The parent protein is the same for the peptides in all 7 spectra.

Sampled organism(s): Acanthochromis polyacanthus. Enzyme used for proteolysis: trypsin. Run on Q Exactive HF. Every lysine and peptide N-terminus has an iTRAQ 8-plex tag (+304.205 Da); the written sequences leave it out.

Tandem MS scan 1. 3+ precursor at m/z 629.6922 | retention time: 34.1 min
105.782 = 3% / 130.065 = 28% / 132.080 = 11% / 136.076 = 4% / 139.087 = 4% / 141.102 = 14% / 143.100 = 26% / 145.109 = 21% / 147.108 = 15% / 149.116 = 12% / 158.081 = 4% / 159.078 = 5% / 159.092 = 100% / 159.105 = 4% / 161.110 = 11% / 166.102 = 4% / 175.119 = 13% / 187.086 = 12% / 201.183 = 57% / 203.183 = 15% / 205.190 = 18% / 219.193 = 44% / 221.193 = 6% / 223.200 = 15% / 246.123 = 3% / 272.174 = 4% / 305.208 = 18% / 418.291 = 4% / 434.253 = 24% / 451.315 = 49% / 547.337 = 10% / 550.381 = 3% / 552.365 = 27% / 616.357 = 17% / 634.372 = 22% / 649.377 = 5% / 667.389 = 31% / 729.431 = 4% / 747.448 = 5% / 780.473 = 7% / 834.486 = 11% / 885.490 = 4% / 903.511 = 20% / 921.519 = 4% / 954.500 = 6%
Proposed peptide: ELSISSWLDTK - 0.99
Ion assignments:
ion	m/z
immonium W	159.092
b1	434.253
y1	451.315
b2	547.337
y2	552.365
b3-H2O	616.357
b3	634.372
y3-H2O	649.377
y3	667.389
b4	747.448
y4	780.473
b5	834.486
b6-H2O	903.511
b6	921.519

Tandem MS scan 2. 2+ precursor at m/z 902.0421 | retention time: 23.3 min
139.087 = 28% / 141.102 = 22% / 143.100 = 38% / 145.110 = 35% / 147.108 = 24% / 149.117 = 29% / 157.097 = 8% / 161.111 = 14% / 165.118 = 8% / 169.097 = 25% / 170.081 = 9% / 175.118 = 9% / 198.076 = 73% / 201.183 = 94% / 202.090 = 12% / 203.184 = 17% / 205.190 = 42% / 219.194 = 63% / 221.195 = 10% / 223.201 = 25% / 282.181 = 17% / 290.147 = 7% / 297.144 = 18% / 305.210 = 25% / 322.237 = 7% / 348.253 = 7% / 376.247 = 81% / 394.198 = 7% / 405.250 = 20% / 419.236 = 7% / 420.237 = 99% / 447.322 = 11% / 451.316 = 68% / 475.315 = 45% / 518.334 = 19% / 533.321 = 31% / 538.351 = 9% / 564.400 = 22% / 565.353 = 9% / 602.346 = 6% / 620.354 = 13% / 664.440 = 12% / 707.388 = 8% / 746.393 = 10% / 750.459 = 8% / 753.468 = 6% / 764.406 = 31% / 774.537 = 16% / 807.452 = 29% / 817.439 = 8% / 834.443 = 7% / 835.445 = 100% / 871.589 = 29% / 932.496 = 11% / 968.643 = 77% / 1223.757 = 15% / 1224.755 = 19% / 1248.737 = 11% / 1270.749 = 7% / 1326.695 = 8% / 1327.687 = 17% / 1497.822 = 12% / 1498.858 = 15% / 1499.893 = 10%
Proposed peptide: DISSGAPPPIIK - 0.99
Ion assignments:
ion	m/z
tag ion	305.210
internal PPPI	405.250
b1	420.237
y1	451.316
internal PPPII	518.334
b2	533.321
y2	564.400
b3-H2O	602.346
b3	620.354
b4	707.388
b5-H2O	746.393
b5	764.406
y4	774.537
a6	807.452
b6-H2O	817.439
b6	835.445
y5	871.589
b7	932.496
y6	968.643
y10	1270.749

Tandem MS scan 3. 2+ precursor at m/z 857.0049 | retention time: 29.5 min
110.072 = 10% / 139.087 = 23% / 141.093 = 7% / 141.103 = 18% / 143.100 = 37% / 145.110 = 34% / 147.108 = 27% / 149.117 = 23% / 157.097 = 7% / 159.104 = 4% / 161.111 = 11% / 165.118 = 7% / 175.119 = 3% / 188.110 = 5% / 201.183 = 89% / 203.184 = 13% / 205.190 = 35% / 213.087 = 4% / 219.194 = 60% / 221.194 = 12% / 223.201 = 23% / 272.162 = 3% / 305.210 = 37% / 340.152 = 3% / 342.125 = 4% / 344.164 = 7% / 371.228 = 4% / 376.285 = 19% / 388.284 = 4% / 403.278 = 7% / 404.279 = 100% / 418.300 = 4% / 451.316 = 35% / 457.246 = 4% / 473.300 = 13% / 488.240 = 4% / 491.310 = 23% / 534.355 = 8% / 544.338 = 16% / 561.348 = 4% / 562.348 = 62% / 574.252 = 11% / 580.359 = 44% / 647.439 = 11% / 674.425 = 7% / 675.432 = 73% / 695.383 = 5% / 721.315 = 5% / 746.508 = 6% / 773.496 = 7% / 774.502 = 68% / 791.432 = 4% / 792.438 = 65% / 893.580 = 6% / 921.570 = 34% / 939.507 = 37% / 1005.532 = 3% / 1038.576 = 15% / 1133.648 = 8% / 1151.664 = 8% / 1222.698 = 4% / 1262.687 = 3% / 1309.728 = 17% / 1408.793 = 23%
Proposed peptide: VSALVFPDEK - 0.99
Ion assignments:
ion	m/z
internal PD	213.087
internal SAL	272.162
tag ion	305.210
internal SALV	371.228
a1	376.285
b1	404.279
y1	451.316
b2-H2O	473.300
b2	491.310
a3	534.355
b3-H2O	544.338
b3	562.348
y2	580.359
a4	647.439
b4	675.432
y3	695.383
a5	746.508
b5	774.502
y4	792.438
a6	893.580
b6	921.570
y5	939.507
y6	1038.576
b8	1133.648
y7	1151.664
y8	1222.698
b9	1262.687
y9	1309.728

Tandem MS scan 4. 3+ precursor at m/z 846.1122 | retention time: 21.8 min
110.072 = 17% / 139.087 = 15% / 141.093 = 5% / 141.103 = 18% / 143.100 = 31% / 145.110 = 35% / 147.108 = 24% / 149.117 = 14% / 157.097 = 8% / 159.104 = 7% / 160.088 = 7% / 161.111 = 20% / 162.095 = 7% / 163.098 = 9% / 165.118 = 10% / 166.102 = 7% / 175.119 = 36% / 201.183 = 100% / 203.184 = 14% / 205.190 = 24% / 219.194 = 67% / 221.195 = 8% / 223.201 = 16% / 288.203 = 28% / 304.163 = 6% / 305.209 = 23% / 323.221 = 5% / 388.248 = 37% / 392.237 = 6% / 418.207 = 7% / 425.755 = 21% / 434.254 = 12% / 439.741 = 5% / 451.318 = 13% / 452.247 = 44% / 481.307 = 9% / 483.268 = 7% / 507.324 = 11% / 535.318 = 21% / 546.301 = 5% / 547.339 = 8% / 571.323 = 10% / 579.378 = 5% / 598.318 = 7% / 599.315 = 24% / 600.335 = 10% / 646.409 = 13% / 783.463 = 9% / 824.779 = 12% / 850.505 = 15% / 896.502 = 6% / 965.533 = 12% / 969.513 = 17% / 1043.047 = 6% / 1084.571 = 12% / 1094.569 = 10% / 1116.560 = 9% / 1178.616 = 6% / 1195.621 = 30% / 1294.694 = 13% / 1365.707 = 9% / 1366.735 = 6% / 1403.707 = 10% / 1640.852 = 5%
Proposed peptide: M(+15.99)FPSLSSTAVTEDKNER - 0.99
Ion assignments:
ion	m/z
y1	175.119
y2	304.163
y3	418.207
y4++	425.755
b1	452.247
y5++	483.268
b2-CH4SO	535.318
a2	571.323
y7++	598.318
b2	599.315
p-CH4SO+++	824.779
y4	850.505
b5	896.502
y5	965.533
y15++	969.513
y16++	1043.047
y6	1094.569
y7-NH3	1178.616
y7	1195.621
y8	1294.694
y9	1365.707
y12	1640.852

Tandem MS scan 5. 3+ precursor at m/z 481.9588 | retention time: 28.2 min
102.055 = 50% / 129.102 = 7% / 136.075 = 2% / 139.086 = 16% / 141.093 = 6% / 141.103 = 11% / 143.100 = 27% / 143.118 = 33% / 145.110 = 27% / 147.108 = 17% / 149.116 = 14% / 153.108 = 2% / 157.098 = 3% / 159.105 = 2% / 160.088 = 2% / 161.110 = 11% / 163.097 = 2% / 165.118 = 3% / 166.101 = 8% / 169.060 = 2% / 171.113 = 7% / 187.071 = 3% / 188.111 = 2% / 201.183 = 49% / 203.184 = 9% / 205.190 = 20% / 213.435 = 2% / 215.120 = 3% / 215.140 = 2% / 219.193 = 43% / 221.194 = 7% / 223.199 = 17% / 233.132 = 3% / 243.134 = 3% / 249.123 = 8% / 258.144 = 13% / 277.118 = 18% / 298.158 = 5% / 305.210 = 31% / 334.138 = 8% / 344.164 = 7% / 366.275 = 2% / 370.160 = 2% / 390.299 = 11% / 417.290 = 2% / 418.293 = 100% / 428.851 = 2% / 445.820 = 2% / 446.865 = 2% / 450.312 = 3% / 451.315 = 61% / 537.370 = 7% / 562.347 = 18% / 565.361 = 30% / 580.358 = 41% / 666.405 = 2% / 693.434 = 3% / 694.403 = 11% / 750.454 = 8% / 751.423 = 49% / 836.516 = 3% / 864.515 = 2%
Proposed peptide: IFEGLEK - 0.99
Ion assignments:
ion	m/z
immonium E	102.055
tag ion	305.210
internal FEG	334.138
a1	390.299
b1	418.293
y1	451.315
a2	537.370
y2-H2O	562.347
b2	565.361
y2	580.358
a3	666.405
y3	693.434
b3	694.403
y4	750.454
b4	751.423
a5	836.516
b5	864.515

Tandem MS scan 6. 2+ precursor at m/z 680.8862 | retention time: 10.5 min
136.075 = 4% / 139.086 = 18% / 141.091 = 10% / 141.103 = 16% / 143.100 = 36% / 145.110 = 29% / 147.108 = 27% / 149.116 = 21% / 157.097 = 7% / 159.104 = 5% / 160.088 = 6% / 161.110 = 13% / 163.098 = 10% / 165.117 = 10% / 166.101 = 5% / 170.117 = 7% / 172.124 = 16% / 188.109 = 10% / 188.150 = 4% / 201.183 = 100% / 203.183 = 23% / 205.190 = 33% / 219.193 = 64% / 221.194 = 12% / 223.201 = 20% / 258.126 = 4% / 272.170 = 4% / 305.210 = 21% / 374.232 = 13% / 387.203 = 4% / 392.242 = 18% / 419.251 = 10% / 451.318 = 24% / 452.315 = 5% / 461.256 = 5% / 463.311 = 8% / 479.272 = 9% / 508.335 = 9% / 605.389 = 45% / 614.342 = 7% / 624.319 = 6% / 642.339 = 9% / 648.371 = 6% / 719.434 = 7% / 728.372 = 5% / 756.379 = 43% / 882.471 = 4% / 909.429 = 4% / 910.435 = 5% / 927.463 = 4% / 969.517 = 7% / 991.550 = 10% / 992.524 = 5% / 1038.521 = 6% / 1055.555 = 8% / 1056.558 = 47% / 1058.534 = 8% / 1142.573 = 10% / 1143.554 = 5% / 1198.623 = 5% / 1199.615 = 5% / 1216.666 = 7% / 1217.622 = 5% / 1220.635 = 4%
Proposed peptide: SSYNPGK - 0.99
Ion assignments:
ion	m/z
immonium Y	136.075
tag ion	305.210
b1	392.242
y1	451.318
b2-H2O	461.256
b2	479.272
y2	508.335
y3	605.389
a3	614.342
b3-H2O	624.319
b3	642.339
y4	719.434
b4	756.379
b6	910.435
y6	969.517

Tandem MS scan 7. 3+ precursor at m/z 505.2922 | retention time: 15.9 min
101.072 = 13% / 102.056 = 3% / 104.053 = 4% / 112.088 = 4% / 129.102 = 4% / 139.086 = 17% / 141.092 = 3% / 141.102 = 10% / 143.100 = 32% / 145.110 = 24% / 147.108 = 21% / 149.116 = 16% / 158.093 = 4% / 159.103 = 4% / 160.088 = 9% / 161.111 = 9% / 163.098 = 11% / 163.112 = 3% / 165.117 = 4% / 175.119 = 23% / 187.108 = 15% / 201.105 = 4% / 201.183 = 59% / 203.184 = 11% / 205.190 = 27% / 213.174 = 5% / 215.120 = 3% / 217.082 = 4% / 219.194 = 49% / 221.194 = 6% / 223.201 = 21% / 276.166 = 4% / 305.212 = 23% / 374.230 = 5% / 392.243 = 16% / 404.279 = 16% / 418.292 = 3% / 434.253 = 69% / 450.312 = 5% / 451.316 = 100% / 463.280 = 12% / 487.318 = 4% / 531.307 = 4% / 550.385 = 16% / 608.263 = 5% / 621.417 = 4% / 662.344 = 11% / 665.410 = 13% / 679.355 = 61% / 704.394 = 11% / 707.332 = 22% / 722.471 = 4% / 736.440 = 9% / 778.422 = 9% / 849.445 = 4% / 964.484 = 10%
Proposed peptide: SATDVADVK - 0.99
Ion assignments:
ion	m/z
tag ion	305.212
b1	392.243
y1	451.316
b2	463.280
y2	550.385
y3	665.410
b4	679.355
y4	736.440
b5	778.422
b7	964.484

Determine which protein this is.
Microtubule-associated protein 1Aa (A0A3Q1ES06).